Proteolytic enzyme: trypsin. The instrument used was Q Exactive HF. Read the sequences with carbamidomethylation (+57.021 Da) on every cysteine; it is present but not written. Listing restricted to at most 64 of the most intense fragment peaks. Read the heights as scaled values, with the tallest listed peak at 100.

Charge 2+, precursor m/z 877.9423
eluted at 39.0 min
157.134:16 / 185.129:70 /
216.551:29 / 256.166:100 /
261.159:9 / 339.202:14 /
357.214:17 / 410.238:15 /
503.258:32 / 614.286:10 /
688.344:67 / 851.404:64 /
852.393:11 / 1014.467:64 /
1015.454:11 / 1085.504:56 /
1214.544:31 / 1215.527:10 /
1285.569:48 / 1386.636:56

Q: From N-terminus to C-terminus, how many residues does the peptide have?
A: 17 residues.

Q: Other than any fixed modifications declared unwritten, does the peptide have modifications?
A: None to report.

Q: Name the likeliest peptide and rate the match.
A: LAALTAEAYYGQGNNAK, probability 99%

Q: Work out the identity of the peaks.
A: y5 = 503.258; y7 = 688.344; y8 = 851.404; y9 = 1014.467; y10 = 1085.504; y11 = 1214.544; y13 = 1386.636; b2 = 185.129; b3 = 256.166; y6-NH3 = 614.286; a2 = 157.134; int(AALT) = 357.214

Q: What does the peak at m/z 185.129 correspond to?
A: The signal at m/z 185.129 corresponds to b2, namely the first 2 residues (LA), charge 1+.

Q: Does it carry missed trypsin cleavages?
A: Count: 0.

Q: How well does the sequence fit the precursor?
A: That is an error of +3.7 ppm, since the calculated m/z is 877.9390.

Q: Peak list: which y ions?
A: y5, y7, y8, y9, y10, y11 and y13.